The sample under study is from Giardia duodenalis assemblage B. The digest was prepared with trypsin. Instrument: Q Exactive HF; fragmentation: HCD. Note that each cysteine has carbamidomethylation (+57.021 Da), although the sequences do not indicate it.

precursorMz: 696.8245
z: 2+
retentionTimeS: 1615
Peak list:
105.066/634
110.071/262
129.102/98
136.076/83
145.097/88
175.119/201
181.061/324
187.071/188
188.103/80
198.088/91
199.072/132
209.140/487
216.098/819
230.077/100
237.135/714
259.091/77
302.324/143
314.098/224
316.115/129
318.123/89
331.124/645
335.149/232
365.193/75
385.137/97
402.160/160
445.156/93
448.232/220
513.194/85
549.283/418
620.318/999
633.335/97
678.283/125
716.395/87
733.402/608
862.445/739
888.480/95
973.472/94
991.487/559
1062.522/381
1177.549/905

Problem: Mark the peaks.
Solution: y(1) at 175.119; y(2) at 335.149; y(3) at 448.232; y(4) at 549.283; y(5) at 620.318; y(6) at 733.402; y(7) at 862.445; y(8) at 991.487; y(9) at 1062.522; y(10) at 1177.549; b(2) at 216.098; b(3) at 331.124; b(4) at 402.160; y(2)-17 at 318.123; y(8)-18 at 973.472; b(2)-18 at 198.088; b(2)-17 at 199.072; b(3)-17 at 314.098; b(4)-17 at 385.137; b(5)-18 at 513.194; a(2) at 188.103; DA internal at 187.071; EE internal at 259.091; DAE internal at 316.115; DAEE internal at 445.156

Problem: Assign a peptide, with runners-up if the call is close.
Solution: SQDAEEIATICR, probability 0.99

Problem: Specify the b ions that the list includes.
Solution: b2, b3 and b4.

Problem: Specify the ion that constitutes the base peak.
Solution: Peak at m/z 620.318, assigned y(5): the last 5 residues (ATICR), charge 1+.

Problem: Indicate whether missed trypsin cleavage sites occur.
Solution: There are none.

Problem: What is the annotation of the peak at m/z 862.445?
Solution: The peak at m/z 862.445 is the ion y(7), which here means the last 7 residues (EIATICR), charge 1+.